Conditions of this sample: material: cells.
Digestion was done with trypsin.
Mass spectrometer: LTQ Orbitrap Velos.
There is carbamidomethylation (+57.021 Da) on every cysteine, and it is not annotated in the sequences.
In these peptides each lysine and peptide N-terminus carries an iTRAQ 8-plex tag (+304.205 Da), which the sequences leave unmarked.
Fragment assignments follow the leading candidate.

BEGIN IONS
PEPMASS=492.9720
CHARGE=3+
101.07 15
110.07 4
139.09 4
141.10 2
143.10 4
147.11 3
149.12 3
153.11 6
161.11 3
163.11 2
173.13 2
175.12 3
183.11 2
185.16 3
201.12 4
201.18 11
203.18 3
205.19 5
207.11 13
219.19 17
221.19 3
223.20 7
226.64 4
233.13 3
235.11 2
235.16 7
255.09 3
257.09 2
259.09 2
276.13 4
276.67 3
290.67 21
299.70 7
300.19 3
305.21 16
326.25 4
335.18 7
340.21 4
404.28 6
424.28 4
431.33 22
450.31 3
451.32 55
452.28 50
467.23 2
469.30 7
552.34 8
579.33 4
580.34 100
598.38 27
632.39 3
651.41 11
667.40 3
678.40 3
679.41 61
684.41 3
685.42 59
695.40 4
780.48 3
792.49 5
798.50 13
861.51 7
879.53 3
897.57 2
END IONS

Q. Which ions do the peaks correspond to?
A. y1 +K at 451.32; y2 +F at 598.38; y2++ at 299.70; y3 +S at 685.42; y4 +L at 798.50; y5 +V at 897.57; b1 +F at 452.28; b2 +Q at 580.34; b3 +V at 679.41; b4 +L at 792.49; y3-H2O at 667.40; y4-H2O at 780.48; b5-H2O at 861.51; a1 at 424.28; a2 at 552.34; a3 at 651.41; int LS-CO at 173.13; int LS-H2O at 183.11; int LS at 201.12; int SF-CO at 207.11; int SF at 235.11; imm(Q) at 101.07; whole tag at 305.21

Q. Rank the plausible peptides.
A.
1. FQVLSFK [99%]

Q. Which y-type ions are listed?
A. y1, y2, y3, y4 and y5.

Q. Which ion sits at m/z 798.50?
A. The peak at m/z 798.50 is the ion y4, which here means the last 4 residues (LSFK), charge 1+.

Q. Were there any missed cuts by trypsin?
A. Missed cleavages: none.